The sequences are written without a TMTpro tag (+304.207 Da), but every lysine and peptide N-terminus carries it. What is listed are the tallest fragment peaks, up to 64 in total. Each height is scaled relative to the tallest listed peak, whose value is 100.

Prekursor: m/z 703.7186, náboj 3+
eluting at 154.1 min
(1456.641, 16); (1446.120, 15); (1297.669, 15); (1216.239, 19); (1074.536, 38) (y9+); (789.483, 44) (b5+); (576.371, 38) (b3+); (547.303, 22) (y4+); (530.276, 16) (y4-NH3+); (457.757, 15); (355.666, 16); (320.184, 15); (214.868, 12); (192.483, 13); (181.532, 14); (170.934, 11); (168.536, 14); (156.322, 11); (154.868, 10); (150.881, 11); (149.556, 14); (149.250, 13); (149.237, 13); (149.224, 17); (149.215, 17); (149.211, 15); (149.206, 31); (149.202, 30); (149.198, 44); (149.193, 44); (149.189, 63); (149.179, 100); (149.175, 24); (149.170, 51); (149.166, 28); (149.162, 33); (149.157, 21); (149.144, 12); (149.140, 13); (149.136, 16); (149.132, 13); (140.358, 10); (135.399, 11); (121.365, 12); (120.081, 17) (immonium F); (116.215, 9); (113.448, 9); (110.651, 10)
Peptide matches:
1) ISAVNVFPSNTQPFQR [0.90]
Elemental formula: C89[13C]7H150N24[15N]2O27
Calculated monoisotopic mass: 2108.1339 Da
Cleavages seen: 4 of 15
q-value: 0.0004
Protein match: WD repeat and FYVE domain-containing protein 3 (Wdfy3, Q6VNB8)
Protein positions: 731-746
Protein's organism: Mus musculus
Measured neutral mass: 2108.134 Da
Order not fixed by the main ion series: I1-A3, V4-N5, V6-F7, P8-Q12, P13-R16

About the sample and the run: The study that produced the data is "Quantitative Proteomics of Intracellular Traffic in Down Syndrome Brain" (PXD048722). The sample material stems from Mus musculus. The sample: strain: Ts65Dn x B6C3F1 offspring; material: cerebral cortex synaptic fraction; extract: Triton-insoluble synaptic fraction. Enzymatic digestion was performed using trypsin. Recorded on Orbitrap Fusion.